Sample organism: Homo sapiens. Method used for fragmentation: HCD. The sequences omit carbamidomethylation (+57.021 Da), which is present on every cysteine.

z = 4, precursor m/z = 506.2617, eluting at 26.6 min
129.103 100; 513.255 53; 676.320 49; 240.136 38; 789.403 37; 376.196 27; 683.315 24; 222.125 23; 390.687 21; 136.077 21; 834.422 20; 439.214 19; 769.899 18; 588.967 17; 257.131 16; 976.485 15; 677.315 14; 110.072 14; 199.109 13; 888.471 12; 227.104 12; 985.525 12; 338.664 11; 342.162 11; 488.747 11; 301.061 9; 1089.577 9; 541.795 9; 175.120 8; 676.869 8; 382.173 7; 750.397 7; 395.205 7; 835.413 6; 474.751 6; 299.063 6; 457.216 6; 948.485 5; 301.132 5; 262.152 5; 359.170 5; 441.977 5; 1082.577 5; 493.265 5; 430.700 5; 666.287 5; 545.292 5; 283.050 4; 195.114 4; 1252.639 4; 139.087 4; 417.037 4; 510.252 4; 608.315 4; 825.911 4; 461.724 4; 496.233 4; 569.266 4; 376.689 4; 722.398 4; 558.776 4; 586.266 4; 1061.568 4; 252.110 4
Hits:
1. EKPEADRNPPVLYHNSR | firm
Elemental formula: C87H136N28O28
Calculated mass: 2021.0079 Da
Backbone bonds with an ion: 13 of 16
Protein: Nonsense-mediated mRNA decay factor SMG8 (SMG8, Q8ND04)
Species: Homo sapiens
Residues whose order the peaks leave open: E1-K2, A5-D6, R7-N8
What each peak is:
ion	m/z
y4	513.255
y5	676.320
b2-H2O	240.136
y6	789.403
y3	376.196
PEADRN internal	683.315
imm. Y	136.077
y14 2+	834.422
y13 2+	769.899
y15 3+	588.967
y4 2+	257.131
imm. H	110.072
PE-CO internal	199.109
y7	888.471
PE internal	227.104
y8	985.525
y5 2+	338.664
y9 2+	541.795
y1	175.120
y11 2+	676.869
y6 2+	395.205
ADRN internal	457.216
YH internal	301.132
y2	262.152
y3-NH3	359.170
y15 4+	441.977
y9	1082.577
y8 2+	493.265
PP internal	195.114
b9-H2O 2+	510.252
b11-H2O 2+	608.315
y14-NH3 2+	825.911
b8-H2O 2+	461.724
y4-NH3	496.233
b10-H2O 2+	558.776
HN internal	252.110